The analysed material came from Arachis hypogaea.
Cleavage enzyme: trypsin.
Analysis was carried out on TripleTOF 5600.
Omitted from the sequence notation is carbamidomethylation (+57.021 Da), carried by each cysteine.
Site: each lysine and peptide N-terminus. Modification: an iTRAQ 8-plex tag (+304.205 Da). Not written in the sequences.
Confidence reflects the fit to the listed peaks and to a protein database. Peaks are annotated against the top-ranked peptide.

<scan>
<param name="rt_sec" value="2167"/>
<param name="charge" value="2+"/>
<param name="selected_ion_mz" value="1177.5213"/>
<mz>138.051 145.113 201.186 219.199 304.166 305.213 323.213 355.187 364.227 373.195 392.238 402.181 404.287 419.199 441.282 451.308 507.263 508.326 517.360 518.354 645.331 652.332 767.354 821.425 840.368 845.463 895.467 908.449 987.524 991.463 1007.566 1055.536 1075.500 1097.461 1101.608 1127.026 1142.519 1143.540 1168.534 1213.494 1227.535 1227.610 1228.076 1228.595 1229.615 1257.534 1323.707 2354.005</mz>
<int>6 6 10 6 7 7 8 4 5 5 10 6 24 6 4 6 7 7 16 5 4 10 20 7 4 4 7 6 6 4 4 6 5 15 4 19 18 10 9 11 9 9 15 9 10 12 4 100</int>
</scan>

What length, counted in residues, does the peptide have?
18 amino acid residues.

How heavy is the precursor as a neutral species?
2353.028 Da = 2 × (m/z − 1.00728).

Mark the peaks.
[(507.263, "y4+"), (821.425, "y7+"), (908.449, "y8+"), (1055.536, "y9+"), (1142.519, "y10+"), (1257.534, "y11+"), (392.238, "b1+"), (652.332, "b3+"), (767.354, "b4+"), (1097.461, "b7+"), (419.199, "y3-NH3+"), (1168.534, "parent-H2O++"), (2354.005, "parent+"), (402.181, "internal SGWA"), (305.213, "tag ion"), (1143.540, "y10+ M+1")]

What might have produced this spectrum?
  SMEDQSDDSFSGWAANFR: high

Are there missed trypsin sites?
Count: 0.